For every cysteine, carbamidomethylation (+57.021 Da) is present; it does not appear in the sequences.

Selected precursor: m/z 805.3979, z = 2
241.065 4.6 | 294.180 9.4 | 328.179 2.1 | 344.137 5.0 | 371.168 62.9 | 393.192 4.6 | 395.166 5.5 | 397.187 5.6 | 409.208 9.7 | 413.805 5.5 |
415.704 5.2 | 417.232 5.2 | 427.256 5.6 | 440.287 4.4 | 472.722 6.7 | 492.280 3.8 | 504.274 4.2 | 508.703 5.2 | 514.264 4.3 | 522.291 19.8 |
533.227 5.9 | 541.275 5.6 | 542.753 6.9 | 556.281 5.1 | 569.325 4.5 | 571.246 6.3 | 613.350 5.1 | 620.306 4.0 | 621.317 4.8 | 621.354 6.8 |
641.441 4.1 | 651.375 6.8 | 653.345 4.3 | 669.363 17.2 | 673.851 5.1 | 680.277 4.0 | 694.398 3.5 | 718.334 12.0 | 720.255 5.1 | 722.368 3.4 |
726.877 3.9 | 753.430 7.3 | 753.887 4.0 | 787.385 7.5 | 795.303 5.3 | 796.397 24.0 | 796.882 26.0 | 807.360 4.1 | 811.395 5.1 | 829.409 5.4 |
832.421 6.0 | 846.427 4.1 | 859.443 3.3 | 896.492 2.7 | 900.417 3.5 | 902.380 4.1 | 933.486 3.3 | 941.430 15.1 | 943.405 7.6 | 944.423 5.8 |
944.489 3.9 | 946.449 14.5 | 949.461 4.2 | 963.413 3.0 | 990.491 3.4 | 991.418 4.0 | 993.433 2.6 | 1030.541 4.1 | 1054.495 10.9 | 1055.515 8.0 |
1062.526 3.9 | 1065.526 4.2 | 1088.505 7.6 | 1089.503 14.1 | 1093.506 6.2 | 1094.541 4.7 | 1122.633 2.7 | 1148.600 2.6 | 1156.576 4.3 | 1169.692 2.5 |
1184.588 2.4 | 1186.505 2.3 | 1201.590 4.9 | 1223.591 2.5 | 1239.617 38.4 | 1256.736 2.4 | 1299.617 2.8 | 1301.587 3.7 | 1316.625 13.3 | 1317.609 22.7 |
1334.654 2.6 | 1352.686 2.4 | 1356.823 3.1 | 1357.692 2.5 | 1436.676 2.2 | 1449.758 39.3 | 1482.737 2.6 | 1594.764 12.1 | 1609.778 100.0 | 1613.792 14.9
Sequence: CPIGKLCCVLDFK 99%
Mods: only the fixed ones
Elemental formula: C70H116N18O19S3
Precursor error: -0.9 ppm
Cleavages seen: 10 of 12
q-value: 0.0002
Source protein: Beta-defensin 22 (Defb22, Q8BVC1)
Species: Mus musculus
Residues whose order the peaks leave open: G4-K5, F12-K13
Matched peaks: {"y2": 294.180, "y3": 409.208, "y4": 522.291, "y5": 621.354, "y7": 941.430, "y8": 1054.495, "y10": 1239.617, "y10++": 620.306, "y11": 1352.686, "y12": 1449.758, "b3": 371.168, "b5": 556.281, "b6": 669.363, "b7": 829.409, "b9": 1088.505, "b10": 1201.590, "b11": 1316.625, "y4-H2O": 504.274, "b6-H2O": 651.375, "b7-H2O": 811.395, "prec-H2O++": 796.397, "prec-NH3++": 796.882, "prec": 1609.778}

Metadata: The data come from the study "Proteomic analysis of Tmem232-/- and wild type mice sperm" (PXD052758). Sample origin: Mus musculus. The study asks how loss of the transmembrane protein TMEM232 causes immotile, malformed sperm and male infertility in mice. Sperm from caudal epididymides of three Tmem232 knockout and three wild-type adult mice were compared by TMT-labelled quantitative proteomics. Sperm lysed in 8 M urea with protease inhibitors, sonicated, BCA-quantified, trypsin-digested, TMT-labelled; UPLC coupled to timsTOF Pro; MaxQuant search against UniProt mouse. Sample details: material: sperm from caudal epididymis; time: 8 weeks old; multiplexed genotypes: Tmem232 knockout and wild type. Digestion enzyme: trypsin. Measured on timsTOF Pro. These are deconvoluted peaks, so an ion of higher charge, the precursor included, can appear at its 1+ m/z.